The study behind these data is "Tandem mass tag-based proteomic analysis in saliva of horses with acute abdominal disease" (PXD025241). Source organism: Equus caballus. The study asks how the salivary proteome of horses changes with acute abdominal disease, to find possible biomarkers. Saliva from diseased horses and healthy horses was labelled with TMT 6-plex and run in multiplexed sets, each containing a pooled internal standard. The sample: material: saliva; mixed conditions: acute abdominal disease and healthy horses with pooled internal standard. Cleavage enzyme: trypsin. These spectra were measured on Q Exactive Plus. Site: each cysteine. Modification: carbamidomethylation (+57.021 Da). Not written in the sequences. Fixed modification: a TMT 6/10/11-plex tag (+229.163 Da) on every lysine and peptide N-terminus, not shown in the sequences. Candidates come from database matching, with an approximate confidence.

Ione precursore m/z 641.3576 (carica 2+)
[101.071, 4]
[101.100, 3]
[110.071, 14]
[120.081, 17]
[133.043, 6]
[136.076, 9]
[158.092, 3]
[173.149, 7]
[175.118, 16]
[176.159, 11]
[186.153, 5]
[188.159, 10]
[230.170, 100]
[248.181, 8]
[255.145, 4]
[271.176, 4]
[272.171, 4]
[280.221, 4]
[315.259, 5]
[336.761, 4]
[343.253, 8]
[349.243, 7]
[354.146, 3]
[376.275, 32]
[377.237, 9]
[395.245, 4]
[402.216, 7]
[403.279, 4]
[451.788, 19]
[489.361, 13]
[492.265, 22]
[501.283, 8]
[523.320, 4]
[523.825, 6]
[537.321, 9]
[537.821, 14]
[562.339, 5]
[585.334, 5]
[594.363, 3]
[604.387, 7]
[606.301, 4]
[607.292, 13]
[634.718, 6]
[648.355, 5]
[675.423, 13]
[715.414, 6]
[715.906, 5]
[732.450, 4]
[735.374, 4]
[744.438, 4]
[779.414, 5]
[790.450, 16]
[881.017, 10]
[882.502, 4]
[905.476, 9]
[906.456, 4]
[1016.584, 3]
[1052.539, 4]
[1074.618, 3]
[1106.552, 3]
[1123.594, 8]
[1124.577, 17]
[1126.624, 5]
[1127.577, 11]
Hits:
1) FN[Deamidated]DLGEK (0.99)
Mods: deamidation on N2
Molecular formula: C52[13C]8H94N10[15N]2O18
Explained intensity: 41%
Bond coverage: 5 of 6
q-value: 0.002
Protein match: Albumin (ALB, P35747)
Residues: 35-41
Organism: Equus caballus
Observed mass: 1280.701 Da
Residues the ladder does not order: G5-E6
Explained peaks: 230.170: tag ion | 376.275: y1 | 492.265: b2 | 120.081: immonium F | 790.450: y5 | 607.292: b3 | 675.423: y4 | 377.237: b1 | 905.476: y6 | 349.243: a1 | 562.339: y3